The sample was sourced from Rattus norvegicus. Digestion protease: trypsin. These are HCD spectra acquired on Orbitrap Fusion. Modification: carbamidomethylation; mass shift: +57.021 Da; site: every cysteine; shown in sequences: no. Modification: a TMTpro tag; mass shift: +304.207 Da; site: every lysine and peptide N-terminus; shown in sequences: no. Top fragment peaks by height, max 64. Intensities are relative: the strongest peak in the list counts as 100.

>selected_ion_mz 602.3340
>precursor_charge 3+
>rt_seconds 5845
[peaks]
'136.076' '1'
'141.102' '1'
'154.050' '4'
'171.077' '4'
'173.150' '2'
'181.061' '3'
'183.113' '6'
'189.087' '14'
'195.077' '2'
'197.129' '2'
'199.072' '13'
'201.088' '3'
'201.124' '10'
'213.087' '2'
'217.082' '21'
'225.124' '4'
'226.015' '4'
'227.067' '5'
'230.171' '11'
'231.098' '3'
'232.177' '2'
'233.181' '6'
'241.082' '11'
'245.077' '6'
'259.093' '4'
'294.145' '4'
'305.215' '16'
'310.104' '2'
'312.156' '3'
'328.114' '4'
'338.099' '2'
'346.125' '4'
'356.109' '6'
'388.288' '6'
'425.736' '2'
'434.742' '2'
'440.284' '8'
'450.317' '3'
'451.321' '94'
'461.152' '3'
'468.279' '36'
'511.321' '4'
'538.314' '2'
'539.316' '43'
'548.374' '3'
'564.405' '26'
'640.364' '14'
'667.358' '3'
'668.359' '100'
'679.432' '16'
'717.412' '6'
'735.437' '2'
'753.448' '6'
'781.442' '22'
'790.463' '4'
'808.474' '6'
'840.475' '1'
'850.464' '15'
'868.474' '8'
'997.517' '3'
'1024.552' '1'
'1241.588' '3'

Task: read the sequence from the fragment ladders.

Precursor m/z 602.3340 at 3+ works out to 1803.980 Da neutral mass.

y series, read from the C-terminus, beginning at water plus a proton (19.018):
y1 451.321: +432.303 = K(+304.21)
y2 564.405: +113.084 = L/I
y3 679.432: +115.027 = D
y4 808.474: +129.042 = E
y6 1024.552: +216.078 = tentatively D + T, or E + S, order unknown
How far from the last y ion to MH+? 780.44 = a gap (residues unknown)

The b ions, taken from the N-terminus, build up from a proton (1.007):
b1 468.279: +467.272 = Y with the terminal +304.21
b2 539.316: +71.037 = A
b3 668.359: +129.043 = E
b4 781.442: +113.083 = L/I
b5 868.474: +87.032 = S
b6 997.517: +129.043 = E
b8 1241.588: +244.071 = tentatively D + E, or M(+15.99) + P, order unknown
Spacing between the final b ion and MH+ minus water: 545.39 = tentatively K(+304.21) + L/I, order unknown

Peptide matched to the spectrum: YAELSEEDLK, computed mass 1803.975 Da. The mass differences alone cannot distinguish L from I.

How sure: 0.99
Peak identities:
m/z 668.36: b_3
m/z 451.32: y_1
m/z 539.32: b_2
m/z 468.28: b_1
m/z 564.41: y_2
m/z 781.44: b_4
m/z 217.08: internal-SE
m/z 305.22: intact tag
m/z 679.43: y_3
m/z 850.46: b_5-H2O
m/z 640.36: a_3
m/z 189.09: internal-SE-CO
m/z 199.07: internal-SE-H2O
m/z 241.08: internal-EE-H2O
m/z 201.12: internal-LS
m/z 440.28: a_1
m/z 868.47: b_5
m/z 183.11: internal-LS-H2O
m/z 753.45: a_4
m/z 808.47: y_4
m/z 245.08: internal-ED
m/z 227.07: internal-ED-H2O
m/z 511.32: a_2
m/z 346.13: internal-SEE
m/z 328.11: internal-SEE-H2O
m/z 790.46: y_4-H2O
m/z 259.09: internal-EE
m/z 461.15: internal-SEED
m/z 997.52: b_6
m/z 1241.59: b_8
m/z 201.09: internal-AE
m/z 231.10: internal-EE-CO
m/z 136.08: imm. Y
m/z 840.48: a_5
m/z 1024.55: y_6